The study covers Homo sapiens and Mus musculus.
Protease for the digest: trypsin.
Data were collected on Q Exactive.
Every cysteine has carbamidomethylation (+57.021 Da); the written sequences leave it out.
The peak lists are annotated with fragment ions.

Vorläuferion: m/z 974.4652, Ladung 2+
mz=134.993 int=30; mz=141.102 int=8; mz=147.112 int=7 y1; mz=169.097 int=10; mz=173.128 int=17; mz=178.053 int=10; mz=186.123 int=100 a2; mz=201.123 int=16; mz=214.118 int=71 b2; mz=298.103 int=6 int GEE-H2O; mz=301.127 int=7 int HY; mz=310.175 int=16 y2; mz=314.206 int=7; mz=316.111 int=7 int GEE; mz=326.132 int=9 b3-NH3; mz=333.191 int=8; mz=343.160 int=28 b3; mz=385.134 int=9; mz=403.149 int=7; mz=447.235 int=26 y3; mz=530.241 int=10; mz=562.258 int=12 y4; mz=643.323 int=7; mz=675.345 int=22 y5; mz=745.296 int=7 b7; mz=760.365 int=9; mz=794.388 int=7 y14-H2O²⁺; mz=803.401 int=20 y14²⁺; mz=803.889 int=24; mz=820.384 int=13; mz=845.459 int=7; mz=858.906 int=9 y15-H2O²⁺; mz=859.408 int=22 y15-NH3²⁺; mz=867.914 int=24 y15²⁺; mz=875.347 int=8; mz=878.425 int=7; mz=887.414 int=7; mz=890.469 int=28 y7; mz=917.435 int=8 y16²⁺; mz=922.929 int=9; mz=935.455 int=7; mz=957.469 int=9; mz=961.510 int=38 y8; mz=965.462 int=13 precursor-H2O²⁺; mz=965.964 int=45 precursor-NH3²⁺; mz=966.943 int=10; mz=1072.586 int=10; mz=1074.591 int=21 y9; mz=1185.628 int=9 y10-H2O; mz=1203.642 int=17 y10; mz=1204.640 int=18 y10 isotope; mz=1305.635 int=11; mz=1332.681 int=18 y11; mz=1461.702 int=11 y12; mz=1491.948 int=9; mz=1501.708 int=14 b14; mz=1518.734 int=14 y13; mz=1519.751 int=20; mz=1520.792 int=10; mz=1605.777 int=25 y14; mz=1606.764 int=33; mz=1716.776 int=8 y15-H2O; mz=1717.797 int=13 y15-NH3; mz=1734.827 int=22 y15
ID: NVESGEEELASKLDHYK, probability 99%
PTMs: none
Elemental formula: C83H130N22O32
Theoretical neutral mass: 1946.9222 Da
Error: -3.2 ppm
Intensity explained: 68%
Backbone bonds with an ion: 15 of 16
Protein match: Serine/threonine-protein phosphatase PGAM5, mitochondrial (PGAM5, Q96HS1)
Measured neutral mass: 1946.916 Da
Residues whose order the peaks leave open: S11-K12